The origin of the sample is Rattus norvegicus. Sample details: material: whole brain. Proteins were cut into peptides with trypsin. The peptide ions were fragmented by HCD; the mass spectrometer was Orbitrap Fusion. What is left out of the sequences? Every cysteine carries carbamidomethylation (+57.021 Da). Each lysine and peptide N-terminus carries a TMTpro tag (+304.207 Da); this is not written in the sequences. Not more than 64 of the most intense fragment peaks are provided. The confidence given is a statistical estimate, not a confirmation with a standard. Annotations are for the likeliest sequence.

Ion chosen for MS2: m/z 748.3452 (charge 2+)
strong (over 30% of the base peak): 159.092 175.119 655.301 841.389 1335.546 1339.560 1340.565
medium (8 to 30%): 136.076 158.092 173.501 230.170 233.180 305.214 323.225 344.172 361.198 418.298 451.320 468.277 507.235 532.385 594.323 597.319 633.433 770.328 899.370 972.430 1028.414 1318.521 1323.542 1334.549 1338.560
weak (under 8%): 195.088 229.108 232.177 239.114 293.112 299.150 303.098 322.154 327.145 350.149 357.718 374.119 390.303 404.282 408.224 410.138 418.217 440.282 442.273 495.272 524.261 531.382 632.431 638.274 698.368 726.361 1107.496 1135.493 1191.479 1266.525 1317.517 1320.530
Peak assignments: 175.119 (y1), 361.198 (y2), 524.261 (y3), 655.301 (y4), 770.328 (y5), 899.370 (y6), 1028.414 (y7), 468.277 (b1), 597.319 (b2), 726.361 (b3), 841.389 (b4), 972.430 (b5), 1135.493 (b6), 158.092 (y1-NH3), 344.172 (y2-NH3), 507.235 (y3-NH3), 638.274 (y4-NH3), 440.282 (a1), 698.368 (a3), 1107.496 (a6), 322.154 (int YW-CO), 350.149 (int YW), 374.119 (int EED), 410.138 (int DMY), 136.076 (immonium Y), 159.092 (immonium W), 305.214 (whole tag)
Ranking:
#1 YEEDMYWR | very high
Modified residues: only the fixed ones | Molecular formula: C62[13C]7H95N13[15N]2O20S | Calculated mass: 1494.6774 Da | Error: -1.0 ppm | Explained intensity: 53% | Cleavages seen: 7 of 7 | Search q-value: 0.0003 | Source protein: Zinc finger RNA-binding protein (Zfr, Q562A2) | Observed mass: 1494.676 Da